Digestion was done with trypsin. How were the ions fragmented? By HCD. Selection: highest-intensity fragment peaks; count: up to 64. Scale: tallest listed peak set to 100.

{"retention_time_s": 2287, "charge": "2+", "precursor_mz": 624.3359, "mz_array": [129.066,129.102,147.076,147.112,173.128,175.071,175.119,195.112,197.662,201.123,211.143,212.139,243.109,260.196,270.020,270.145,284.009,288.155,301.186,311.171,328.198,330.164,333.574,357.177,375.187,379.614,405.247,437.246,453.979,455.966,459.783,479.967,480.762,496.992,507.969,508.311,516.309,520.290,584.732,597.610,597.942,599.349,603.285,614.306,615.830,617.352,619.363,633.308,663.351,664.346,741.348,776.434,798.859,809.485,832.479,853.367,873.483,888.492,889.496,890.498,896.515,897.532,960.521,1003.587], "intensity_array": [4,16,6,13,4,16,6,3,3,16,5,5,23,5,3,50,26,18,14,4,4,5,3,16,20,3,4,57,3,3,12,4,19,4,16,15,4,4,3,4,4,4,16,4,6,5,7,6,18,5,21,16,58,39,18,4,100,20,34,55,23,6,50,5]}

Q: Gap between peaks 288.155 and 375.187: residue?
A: Peak-to-peak difference 87.032; matches serine (S), residue mass 87.032.

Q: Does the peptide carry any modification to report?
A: Yes, as follows: oxidation on M7.

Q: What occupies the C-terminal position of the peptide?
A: K (lysine).

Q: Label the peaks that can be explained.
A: {"y1-H2O": 129.102, "a2": 147.076, "y1": 147.112, "internal SL-CO": 173.128, "b2": 175.071, "internal SL": 201.123, "internal PL": 211.143, "y2": 260.196, "b3-H2O": 270.145, "b3": 288.155, "b4-H2O": 357.177, "b4": 375.187, "y7-CH4SO++": 405.247, "y7++": 437.246, "y8++": 480.762, "y4": 516.309, "y5-CH4SO": 599.349, "y5": 663.351, "y6": 776.434, "y7-CH4SO": 809.485, "y7": 873.483, "y8-CH4SO": 896.515, "y8": 960.521}

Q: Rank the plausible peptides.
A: SSLSPLM(ox)QQIK - 99%